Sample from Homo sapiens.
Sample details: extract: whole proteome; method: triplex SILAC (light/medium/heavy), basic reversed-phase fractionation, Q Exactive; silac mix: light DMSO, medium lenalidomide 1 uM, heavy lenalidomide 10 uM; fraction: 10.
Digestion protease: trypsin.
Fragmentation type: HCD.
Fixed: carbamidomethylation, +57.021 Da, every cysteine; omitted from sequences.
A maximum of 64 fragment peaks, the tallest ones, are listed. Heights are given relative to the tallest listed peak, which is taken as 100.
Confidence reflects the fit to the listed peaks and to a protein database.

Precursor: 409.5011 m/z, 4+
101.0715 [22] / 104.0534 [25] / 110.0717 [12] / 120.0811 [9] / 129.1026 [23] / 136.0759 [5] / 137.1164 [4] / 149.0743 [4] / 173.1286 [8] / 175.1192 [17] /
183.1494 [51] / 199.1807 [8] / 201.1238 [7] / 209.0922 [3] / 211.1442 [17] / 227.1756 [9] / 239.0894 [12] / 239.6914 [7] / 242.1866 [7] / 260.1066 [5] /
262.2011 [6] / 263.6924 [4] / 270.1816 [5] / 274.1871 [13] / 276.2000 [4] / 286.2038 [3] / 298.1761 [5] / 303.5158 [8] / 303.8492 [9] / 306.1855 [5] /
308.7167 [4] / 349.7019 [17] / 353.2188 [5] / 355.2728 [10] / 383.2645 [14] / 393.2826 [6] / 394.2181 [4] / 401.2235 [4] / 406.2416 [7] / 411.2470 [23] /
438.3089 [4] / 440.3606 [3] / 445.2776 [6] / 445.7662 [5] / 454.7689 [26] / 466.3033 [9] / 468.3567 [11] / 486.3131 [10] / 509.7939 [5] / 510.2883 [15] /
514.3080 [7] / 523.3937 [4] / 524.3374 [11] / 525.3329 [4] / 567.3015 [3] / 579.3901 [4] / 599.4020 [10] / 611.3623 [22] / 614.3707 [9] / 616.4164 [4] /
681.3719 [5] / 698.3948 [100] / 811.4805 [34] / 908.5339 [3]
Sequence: LKLLMQPLSSIHVR [high, 99%]
Modifications: none; Molecular formula: C74H131N21O18S; Calculated mass: 1633.9702 Da; Share of listed intensity explained: 73%; Backbone bonds with an ion: 11 of 13; From protein: Telomere-associated protein RIF1 (RIF1, Q5UIP0); Residues: 317-330; Neutral mass: 1633.975 Da
Interpreted peaks:
101.0715 [22] "Q immonium" / 104.0534 [25] "M immonium" / 110.0717 [12] "H immonium" / 120.0811 [9] "unassigned" / 129.1026 [23] "unassigned" / 136.0759 [5] "unassigned" / 137.1164 [4] "unassigned" / 149.0743 [4] "unassigned" / 173.1286 [8] "internal LS-CO" / 175.1192 [17] "y1" /
183.1494 [51] "internal PL-CO" / 199.1807 [8] "internal LL-CO" / 201.1238 [7] "internal LS" / 209.0922 [3] "unassigned" / 211.1442 [17] "internal PL" / 227.1756 [9] "internal LL" / 239.0894 [12] "unassigned" / 239.6914 [7] "unassigned" / 242.1866 [7] "b2" / 260.1066 [5] "internal MQ" /
262.2011 [6] "unassigned" / 263.6924 [4] "unassigned" / 270.1816 [5] "unassigned" / 274.1871 [13] "y2" / 276.2000 [4] "unassigned" / 286.2038 [3] "unassigned" / 298.1761 [5] "internal PLS" / 303.5158 [8] "y8+++" / 303.8492 [9] "unassigned" / 306.1855 [5] "y5++" /
308.7167 [4] "unassigned" / 349.7019 [17] "y6++" / 353.2188 [5] "unassigned" / 355.2728 [10] "b3" / 383.2645 [14] "unassigned" / 393.2826 [6] "unassigned" / 394.2181 [4] "y3-NH3" / 401.2235 [4] "unassigned" / 406.2416 [7] "y7++" / 411.2470 [23] "y3" /
438.3089 [4] "unassigned" / 440.3606 [3] "a4" / 445.2776 [6] "unassigned" / 445.7662 [5] "y8-H2O++" / 454.7689 [26] "y8++" / 466.3033 [9] "unassigned" / 468.3567 [11] "b4" / 486.3131 [10] "internal KLLM" / 509.7939 [5] "y9-H2O++" / 510.2883 [15] "y9-NH3++" /
514.3080 [7] "unassigned" / 523.3937 [4] "unassigned" / 524.3374 [11] "unassigned" / 525.3329 [4] "unassigned" / 567.3015 [3] "unassigned" / 579.3901 [4] "unassigned" / 599.4020 [10] "b5" / 611.3623 [22] "y5" / 614.3707 [9] "unassigned" / 616.4164 [4] "unassigned" /
681.3719 [5] "y6-NH3" / 698.3948 [100] "y6" / 811.4805 [34] "y7" / 908.5339 [3] "y8"